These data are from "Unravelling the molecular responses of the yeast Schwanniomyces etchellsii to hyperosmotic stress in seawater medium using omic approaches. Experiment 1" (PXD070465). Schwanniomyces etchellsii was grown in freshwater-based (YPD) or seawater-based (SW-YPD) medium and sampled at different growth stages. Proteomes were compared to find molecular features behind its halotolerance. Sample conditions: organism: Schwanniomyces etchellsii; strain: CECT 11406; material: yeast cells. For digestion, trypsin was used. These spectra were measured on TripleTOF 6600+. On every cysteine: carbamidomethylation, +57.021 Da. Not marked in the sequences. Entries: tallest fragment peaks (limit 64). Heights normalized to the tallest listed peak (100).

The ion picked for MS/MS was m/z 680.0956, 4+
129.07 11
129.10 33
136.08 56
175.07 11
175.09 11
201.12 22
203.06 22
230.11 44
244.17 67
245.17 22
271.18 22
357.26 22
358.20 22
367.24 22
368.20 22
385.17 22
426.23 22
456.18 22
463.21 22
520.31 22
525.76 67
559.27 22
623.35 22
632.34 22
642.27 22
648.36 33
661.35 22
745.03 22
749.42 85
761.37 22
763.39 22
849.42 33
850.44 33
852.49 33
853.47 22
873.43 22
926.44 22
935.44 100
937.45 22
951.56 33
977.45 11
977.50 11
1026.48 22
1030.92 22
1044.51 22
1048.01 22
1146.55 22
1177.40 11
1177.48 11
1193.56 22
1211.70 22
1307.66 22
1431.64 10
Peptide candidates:
* SSVVLHNSGSTKDVLDDDVTQYLPK (0.90)
Mods: none; Elemental formula: C117H189N31O43; Explained intensity: 33%; Bond coverage: 6 of 24; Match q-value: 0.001
Annotated peaks: [(129.10, "y1-H2O"), (136.08, "imm Y"), (244.17, "y2"), (520.31, "y4"), (623.35, "b6"), (749.42, "y6"), (926.44, "b18-H2O^2"), (935.44, "b18^2"), (1026.48, "b20-H2O^2"), (1048.01, "y19^2"), (1193.56, "y10")]